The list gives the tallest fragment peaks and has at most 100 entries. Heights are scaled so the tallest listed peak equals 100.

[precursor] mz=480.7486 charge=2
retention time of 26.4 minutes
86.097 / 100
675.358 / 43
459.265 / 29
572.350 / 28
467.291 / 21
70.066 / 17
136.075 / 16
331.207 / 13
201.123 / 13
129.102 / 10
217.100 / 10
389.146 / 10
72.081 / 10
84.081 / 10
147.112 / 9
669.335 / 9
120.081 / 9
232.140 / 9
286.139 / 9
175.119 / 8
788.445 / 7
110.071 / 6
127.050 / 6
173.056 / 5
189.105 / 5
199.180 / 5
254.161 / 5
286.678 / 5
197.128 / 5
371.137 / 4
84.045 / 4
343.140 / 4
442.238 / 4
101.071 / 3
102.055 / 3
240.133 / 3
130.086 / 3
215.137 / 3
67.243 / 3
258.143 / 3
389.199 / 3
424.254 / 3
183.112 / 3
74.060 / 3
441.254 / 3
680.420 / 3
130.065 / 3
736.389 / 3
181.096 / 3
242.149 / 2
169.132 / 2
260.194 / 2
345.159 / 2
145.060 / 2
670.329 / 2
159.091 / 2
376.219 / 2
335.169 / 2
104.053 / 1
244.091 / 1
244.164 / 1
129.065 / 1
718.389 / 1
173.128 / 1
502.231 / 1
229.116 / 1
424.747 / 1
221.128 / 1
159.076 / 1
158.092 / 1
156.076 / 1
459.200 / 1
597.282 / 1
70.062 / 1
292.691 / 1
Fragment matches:
  175.119 y1
  232.140 y2
  331.207 y3
  459.265 y4
  572.350 y5
  286.678 y5^2
  675.358 y6
  788.445 y7
  173.056 b2
  286.139 b3
  389.146 b4
  502.231 b5
  158.092 y1-NH3
  441.254 y4-H2O
  442.238 y4-NH3
  371.137 b4-H2O
  145.060 a2
  258.143 a3
  189.105 internal LC-CO
  201.123 internal DL-CO
  217.100 internal LC
  229.116 internal DL
  242.149 internal IQ
  345.159 internal CIQ
  72.081 imm V
  84.045 imm Q-NH3
  86.097 imm L/I
  101.071 imm Q
ID: GDLCIQVGR
Reliability: 0.99
Close rivals: none in contention
Mods: none
Elemental formula: C39H69N13O13S
Monoisotopic mass: 959.4859 Da
Share of listed intensity explained: 63%
Bond coverage: 7 of 8
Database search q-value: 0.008
Order taken from the database: G1-D2

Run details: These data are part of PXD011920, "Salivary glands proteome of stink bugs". Salivary glands of four mature females per species dissected, sonicated in extraction buffer, centrifuged; reduced, alkylated, 2D Clean-Up Kit, in-solution trypsin digestion; nanoLC-ESI Q Exactive Plus, positive mode. Sample details: material: salivary glands (mature females); extract: soluble protein, trypsin digest. Protein digestion was performed with trypsin. Measured on Q Exactive Plus.